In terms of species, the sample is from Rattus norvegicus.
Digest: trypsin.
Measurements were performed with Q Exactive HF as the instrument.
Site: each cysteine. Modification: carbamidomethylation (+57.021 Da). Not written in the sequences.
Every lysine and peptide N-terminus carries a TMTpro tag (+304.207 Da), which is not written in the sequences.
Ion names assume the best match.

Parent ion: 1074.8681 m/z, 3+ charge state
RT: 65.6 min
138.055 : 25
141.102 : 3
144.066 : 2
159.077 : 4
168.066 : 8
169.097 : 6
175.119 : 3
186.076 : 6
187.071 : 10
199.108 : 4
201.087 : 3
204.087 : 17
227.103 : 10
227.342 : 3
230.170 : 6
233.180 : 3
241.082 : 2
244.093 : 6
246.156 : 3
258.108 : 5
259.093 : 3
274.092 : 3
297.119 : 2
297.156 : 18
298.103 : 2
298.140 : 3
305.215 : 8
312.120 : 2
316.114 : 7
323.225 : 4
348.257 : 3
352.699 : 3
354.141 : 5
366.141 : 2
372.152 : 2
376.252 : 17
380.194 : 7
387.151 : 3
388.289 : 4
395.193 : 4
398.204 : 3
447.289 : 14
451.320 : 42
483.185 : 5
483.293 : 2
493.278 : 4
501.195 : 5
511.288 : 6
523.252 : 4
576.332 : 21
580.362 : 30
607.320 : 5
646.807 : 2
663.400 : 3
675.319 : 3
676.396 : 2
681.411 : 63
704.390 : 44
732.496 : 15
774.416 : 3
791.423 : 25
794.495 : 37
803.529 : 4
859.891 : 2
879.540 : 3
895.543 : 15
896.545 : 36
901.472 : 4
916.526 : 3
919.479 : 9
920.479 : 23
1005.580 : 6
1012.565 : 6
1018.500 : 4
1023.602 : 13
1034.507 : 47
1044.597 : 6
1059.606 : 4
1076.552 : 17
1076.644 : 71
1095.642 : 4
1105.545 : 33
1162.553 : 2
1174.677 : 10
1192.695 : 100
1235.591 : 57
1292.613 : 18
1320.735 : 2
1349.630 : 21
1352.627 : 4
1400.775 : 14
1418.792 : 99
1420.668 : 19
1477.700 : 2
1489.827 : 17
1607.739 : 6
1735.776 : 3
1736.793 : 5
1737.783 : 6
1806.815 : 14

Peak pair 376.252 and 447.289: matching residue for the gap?
It works out to 71.037, which fits alanine (A) (residue mass 71.037).

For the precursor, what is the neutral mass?
Take the m/z, subtract 1.00728, multiply what remains by 3, and you get 3221.582 Da.

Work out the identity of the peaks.
y_1 +K at 451.320, y_2 +E at 580.362, y_3 +T at 681.411, y_4 +L at 794.495, y_5 +T at 895.543, y_6 +Q at 1023.602, y_9 +EPA at 1320.735, b_1 +A at 376.252, b_2 +A at 447.289, b_3 +E at 576.332, b_4 +Q at 704.390, b_5 +S at 791.423, b_6 +Q at 919.479, b_7 +D at 1034.507, b_8 +A at 1105.545, y_3-H2O at 663.400, b_6-H2O at 901.472, a_1 at 348.257, a_4 at 676.396, AP-CO internal at 141.102, DA-CO internal at 159.077, AP internal at 169.097, DA internal at 187.071, PE-CO internal at 199.108, AE internal at 201.087, PE internal at 227.103, EE-H2O internal at 241.082, QD internal at 244.093, EQ internal at 258.108, EE internal at 259.093, PAQ internal at 297.156, DAE-H2O internal at 298.103, EAP internal at 298.140, DAE internal at 316.114, AGEE internal at 387.151, APEP internal at 395.193, PAQT internal at 398.204, PAQTL internal at 511.288, PEPAQ internal at 523.252, intact tag at 305.215

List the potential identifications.
AAEQSQDAEGGAGEEAPEPAQTLTEK
Match confidence: 99%